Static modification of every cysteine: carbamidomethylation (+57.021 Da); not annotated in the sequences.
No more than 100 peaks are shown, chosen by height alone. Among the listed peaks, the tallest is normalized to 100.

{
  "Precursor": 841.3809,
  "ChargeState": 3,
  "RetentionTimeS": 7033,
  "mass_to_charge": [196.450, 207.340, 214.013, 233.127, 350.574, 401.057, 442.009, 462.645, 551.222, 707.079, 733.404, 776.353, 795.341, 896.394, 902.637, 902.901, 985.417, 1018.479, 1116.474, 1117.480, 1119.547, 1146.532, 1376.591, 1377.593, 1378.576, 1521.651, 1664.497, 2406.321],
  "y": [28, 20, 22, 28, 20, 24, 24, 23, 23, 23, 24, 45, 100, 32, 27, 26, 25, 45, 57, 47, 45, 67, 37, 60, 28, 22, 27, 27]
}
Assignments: 551.22 is y4, 795.34 is y6 +PF, 896.39 is y7 +T, 1116.47 is y9 +GY, 1376.59 is y11 +PY, 776.35 is b6, 1018.48 is b8 +LE, 1146.53 is b10 +GA, 1117.48 is y9 isotope, 1377.59 is y11 isotope
Candidates, best first:
* ELRDFDLEGAPYGYTPFCESR (confidence 0.90)
Modified residues: only the fixed ones | Formula: C112H160N28O37S | Theoretical neutral mass: 2521.1220 Da | Precursor mass error: -0.4 ppm | Explained intensity: 53% | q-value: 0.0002 | Source protein: UDP-glucose ceramide glucosyltransferase-like 1 (UGGT1, A0A671YMB6) | Protein's organism: Sparus aurata | Stretches of unproven order: E1-D6, L7-E8, G9-A10, P11-Y12, G13-Y14, P16-F17, C18-R21

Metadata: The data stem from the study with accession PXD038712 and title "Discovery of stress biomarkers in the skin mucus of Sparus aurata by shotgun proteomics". Sample: Sparus aurata. Sample conditions: material: skin mucus; treatment: hypoxia. The proteins were cleaved with trypsin. The measurements were made on Q Exactive.